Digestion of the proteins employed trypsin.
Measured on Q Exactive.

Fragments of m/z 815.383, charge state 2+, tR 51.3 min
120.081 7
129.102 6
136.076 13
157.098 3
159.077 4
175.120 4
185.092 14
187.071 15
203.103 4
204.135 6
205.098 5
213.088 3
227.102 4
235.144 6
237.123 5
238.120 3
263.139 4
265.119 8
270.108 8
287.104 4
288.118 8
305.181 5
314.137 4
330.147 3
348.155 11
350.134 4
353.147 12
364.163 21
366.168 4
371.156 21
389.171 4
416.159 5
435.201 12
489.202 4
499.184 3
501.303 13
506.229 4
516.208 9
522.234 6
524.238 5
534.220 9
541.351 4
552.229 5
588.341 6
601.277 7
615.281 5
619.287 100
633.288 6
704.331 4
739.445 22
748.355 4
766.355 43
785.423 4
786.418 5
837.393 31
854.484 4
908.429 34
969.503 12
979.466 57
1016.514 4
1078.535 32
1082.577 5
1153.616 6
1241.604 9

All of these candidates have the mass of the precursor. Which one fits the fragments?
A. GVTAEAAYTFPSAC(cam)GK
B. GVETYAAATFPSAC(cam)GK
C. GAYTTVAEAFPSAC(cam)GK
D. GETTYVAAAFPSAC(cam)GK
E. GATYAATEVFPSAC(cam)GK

D; GETTYVAAAFPSAC(cam)GK.

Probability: 99%
Fragment annotation:
Imm-F	120.08
y1-H2O	129.10
Imm-Y	136.08
int. PS-CO	157.10
a2	159.08
int. PS	185.09
b2	187.07
int. TT	203.10
y2	204.14
int. YV-CO	235.14
int. TY-CO	237.12
int. YV	263.14
int. TY	265.12
b3-H2O	270.11
b3	288.12
int. TTY-H2O	348.16
y3	364.16
int. TTY	366.17
b4-H2O	371.16
b4	389.17
int. PSAC(cam)	416.16
y4	435.20
y5	522.23
a5	524.24
b5-H2O	534.22
b5	552.23
y6-H2O	601.28
y6	619.29
b6-H2O	633.29
b7-H2O	704.33
y7	766.36
y8	837.39
y9	908.43
y10	979.47
y11	1078.54
y12	1241.60